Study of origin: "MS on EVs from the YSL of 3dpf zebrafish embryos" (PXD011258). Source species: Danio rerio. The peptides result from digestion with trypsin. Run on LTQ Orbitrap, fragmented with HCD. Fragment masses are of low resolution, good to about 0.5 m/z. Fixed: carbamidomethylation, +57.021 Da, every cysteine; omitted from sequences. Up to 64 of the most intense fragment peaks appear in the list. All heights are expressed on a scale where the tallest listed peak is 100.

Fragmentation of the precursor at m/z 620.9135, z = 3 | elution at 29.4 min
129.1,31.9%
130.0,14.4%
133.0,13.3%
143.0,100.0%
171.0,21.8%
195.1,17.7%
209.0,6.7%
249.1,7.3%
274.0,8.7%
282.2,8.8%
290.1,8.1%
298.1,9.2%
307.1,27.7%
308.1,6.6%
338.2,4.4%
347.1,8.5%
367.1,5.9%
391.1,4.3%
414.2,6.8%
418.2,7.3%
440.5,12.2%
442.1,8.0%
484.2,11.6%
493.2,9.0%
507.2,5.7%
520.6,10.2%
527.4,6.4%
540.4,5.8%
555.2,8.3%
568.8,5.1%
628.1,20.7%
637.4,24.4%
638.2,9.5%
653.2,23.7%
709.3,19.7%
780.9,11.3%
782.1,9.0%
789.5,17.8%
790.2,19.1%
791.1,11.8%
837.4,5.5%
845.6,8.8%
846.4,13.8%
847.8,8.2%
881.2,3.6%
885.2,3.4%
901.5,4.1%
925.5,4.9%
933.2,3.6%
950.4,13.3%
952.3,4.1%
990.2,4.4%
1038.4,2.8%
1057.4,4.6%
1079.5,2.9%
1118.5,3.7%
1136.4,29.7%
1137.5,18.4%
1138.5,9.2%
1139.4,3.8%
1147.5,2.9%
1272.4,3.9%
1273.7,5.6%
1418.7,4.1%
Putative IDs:
1. GILCSGHGECHCGECK - very strong
Formula: C71H113N25O26S4
Calculated monoisotopic mass: 1859.7171 Da
Intensity explained: 56%
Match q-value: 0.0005
Organism: Danio rerio
Measured neutral mass: 1859.719 Da
Peak identities:
| m/z | ion |
|---|---|
| 307.1 | y2 |
| 493.2 | y4 |
| 653.2 | y5 |
| 790.2 | y6 |
| 950.4 | y7 |
| 1079.5 | y8 |
| 540.4 | y8++ |
| 1136.4 | y9 |
| 568.8 | y9++ |
| 637.4 | y10++ |
| 709.3 | y12++ |
| 789.5 | y13++ |
| 845.6 | y14++ |
| 171.0 | b2 |
| 129.1 | y1-H2O |
| 290.1 | y2-NH3 |
| 418.2 | y3-H2O |
| 933.2 | y7-NH3 |
| 527.4 | b10-H2O++ |
| 143.0 | a2 |
| 791.1 | y6 isotope |
| 1137.5 | y9 isotope |